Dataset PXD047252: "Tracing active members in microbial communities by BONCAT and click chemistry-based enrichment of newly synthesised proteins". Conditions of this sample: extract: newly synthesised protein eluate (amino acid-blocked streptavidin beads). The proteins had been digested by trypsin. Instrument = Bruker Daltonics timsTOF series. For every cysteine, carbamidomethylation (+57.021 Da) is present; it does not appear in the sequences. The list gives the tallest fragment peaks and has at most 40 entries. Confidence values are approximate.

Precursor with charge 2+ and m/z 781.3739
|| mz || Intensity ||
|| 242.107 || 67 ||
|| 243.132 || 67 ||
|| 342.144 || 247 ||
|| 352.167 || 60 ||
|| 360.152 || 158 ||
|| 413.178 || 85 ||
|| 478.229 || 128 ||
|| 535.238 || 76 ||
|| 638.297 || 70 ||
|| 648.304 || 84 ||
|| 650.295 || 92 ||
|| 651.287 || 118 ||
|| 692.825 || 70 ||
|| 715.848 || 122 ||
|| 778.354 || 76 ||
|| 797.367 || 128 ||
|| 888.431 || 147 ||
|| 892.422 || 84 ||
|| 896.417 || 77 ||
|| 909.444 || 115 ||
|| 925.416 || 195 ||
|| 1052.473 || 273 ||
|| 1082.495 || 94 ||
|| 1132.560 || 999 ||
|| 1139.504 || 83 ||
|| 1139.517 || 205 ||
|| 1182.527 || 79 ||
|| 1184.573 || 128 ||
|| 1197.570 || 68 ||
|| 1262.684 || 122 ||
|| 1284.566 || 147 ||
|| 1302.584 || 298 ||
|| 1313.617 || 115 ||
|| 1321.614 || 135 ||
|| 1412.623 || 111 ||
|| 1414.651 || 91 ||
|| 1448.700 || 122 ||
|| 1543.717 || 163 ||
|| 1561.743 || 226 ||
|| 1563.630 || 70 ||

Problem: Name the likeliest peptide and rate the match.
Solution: FTEGAFKDWGYQL, probability 0.90

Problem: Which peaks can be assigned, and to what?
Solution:
y2-NH3+ 243.132
b3-H2O+ 360.152
y11-H2O++ 648.304
y7-NH3+ 892.422
b8+ 896.417
y7+ 909.444
b9+ 1082.495
b10+ 1139.517
y10+ 1184.573
b11-H2O+ 1284.566
b11+ 1302.584
y11+ 1313.617
b12-H2O+ 1412.623
prec+ 1561.743

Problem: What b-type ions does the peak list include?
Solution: b8, b9, b10 and b11.

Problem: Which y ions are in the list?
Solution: y7, y10 and y11.